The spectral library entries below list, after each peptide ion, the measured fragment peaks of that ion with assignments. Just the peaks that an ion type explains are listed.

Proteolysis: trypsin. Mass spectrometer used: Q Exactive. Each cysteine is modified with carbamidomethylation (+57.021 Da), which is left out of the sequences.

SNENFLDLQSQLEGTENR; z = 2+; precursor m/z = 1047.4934
120.0814	177	imm F
175.1195	213	y1
202.0826	519	b2
289.1627	390	y2
376.1819	82	internal FLD
576.2738	614	y5
592.2427	149	b5
705.3151	200	b6
818.3929	125	y7
1033.4818	907	y9
1144.5023	211	y10-17
1161.5443	549	y10
1274.6115	531	y11
1389.6365	766	y12
1502.7158	999	y13
Conf.: 0.99

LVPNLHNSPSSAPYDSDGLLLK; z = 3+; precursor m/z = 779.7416
110.0716	206	imm H
129.1025	354	y1-18
130.0864	212	y1-17
136.0760	197	imm Y
147.1126	212	y1
184.1089	49	internal PN-28
185.1652	999	a2
197.1286	57	internal VP
212.1034	84	internal PN
213.1601	177	b2
233.1285	187	internal PY-28
252.1108	45	internal HN
260.1965	167	y2
261.1234	57	internal PY
284.1966	61	internal GLL
325.1877	156	internal PNL
373.2785	66	y3
462.2444	71	internal PNLH
543.3853	219	y5
560.8006	78	y10^2+
576.2893	125	internal PNLHN
663.3184	284	internal PNLHNS
745.4421	148	y7
832.4005	53	y16^2+
860.4608	280	y8
1023.5276	285	y9
1120.5964	382	y10
1462.7271	70	y14
Conf.: 0.99

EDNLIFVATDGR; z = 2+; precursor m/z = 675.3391
102.0557	50	a1
120.0812	198	imm F
158.0920	74	y1-17
175.1189	93	y1
200.1399	119	internal NL-28
215.1149	41	y2-17
217.0815	21	a2
227.0660	140	b2-18
228.1335	74	internal NL
230.0776	40	internal DN
232.1408	480	y2
245.0761	107	b2
247.1430	48	internal FV
261.1594	28	internal IF
341.1092	419	b3-18
341.2177	18	internal NLI
343.1605	30	internal DNL
347.1655	21	y3
359.1201	389	b3
444.2076	36	a4
454.1913	50	b4-18
472.2031	104	b4
519.2526	206	y5
618.3205	181	y6
765.3884	999	y7
878.4733	451	y8
Conf.: 0.99

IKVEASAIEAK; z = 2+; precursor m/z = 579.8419
129.1027	999	y1-18
147.1134	74	y1
218.1502	93	y2
242.1843	67	b2
329.1831	48	y3-18
347.1902	47	y3
618.3463	63	y6
689.3884	66	y7
917.4989	113	y9
Conf.: 0.99